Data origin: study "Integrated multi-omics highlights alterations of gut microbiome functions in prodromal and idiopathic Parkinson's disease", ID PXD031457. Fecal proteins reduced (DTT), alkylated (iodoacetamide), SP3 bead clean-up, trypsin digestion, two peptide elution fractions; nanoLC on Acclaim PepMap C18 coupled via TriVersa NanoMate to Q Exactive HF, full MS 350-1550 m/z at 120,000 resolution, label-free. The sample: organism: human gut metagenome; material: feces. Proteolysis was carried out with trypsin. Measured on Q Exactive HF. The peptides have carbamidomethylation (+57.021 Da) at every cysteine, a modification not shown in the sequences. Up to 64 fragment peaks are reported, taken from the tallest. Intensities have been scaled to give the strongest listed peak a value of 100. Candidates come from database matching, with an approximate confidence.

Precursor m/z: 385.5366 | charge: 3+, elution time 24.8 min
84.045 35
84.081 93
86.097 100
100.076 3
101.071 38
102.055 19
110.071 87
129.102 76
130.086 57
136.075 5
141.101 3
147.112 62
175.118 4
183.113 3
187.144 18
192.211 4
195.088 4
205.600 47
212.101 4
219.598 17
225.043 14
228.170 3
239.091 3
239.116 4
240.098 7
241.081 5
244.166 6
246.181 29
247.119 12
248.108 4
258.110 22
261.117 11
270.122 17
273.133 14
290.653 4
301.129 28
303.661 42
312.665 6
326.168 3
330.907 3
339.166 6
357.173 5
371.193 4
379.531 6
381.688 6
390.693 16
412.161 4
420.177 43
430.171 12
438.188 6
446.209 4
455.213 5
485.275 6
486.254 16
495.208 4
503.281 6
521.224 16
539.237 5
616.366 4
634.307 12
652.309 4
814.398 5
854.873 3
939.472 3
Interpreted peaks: 147.112 is y1, 246.181 is y2, 503.281 is y4, 616.366 is y5, 301.129 is b2, 438.188 is b3, 219.598 is b3²⁺, 539.237 is b4, 270.122 is b4²⁺, 390.693 is b6²⁺, 455.213 is b7²⁺, 129.102 is y1-H2O, 130.086 is y1-NH3, 228.170 is y2-H2O, 485.275 is y4-H2O, 486.254 is y4-NH3, 420.177 is b3-H2O, 521.224 is b4-H2O, 261.117 is b4-H2O²⁺, 634.307 is b5-H2O, 381.688 is b6-H2O²⁺, 446.209 is b7-H2O²⁺, 273.133 is a2, 379.531 is precursor-H2O³⁺, 239.116 is HT internal, 240.098 is QE-H2O internal, 258.110 is QE internal, 339.166 is QEV-H2O internal, 357.173 is QEV internal, 371.193 is IQE internal, 84.045 is E-H2O immonium, 84.081 is K-NH3 immonium, 86.097 is L/I immonium, 101.071 is Q immonium, 102.055 is E immonium, 110.071 is H immonium, 136.075 is Y immonium
Peptide: HYHTIQEVK
Probability correct: 99%
PTMs: none
Formula: C52H79N15O15
Precursor error: -0.0 ppm
Cleavages seen: 7 of 8
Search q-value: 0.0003
Observed mass: 1153.588 Da